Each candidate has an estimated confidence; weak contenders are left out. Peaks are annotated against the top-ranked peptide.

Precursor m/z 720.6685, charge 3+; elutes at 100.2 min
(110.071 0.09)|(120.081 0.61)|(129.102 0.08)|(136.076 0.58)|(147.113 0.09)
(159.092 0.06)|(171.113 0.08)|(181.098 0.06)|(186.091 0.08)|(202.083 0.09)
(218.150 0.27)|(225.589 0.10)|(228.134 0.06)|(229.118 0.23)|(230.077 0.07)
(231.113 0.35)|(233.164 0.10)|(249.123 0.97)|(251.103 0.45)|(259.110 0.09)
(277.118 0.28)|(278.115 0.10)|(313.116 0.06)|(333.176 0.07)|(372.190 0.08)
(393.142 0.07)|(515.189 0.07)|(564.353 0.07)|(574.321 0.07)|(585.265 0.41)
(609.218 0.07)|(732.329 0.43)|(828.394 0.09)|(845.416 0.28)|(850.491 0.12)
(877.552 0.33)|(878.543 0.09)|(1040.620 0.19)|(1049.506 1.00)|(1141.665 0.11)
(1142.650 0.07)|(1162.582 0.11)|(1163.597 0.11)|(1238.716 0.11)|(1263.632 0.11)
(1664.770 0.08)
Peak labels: 1049.506 (y9) | 249.123 (a2) | 120.081 (F immonium) | 136.076 (Y immonium) | 732.329 (y6) | 585.265 (y5) | 845.416 (y7) | 277.118 (b2) | 218.150 (y2) | 229.118 (internal-LD) | 1263.632 (y11) | 1162.582 (y10) | 278.115 (internal-YN) | 110.071 (H immonium) | 259.110 (b2-H2O) | 147.113 (y1) | 828.394 (y14++) | 202.083 (internal-ND-CO) | 129.102 (y1-H2O) | 171.113 (internal-IG) | 372.190 (b3-H2O) | 393.142 (internal-DYN) | 515.189 (internal-FHDD) | 333.176 (y3) | 230.077 (internal-ND)
First choice: EFLDYNDTIGFIFHDDAK (prob. 0.99)
Modifications: none
Calculated mass: 2158.9848 Da
Matched intensity: 70%
Precursor neutral mass: 2158.984 Da

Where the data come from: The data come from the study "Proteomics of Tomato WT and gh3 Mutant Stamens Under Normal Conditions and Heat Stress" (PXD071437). Species sampled: Solanum lycopersicum. Sample details: strain: Micro-Tom; material: stamens from 10 mm floral buds. The protease used was trypsin. Spectra from Q Exactive.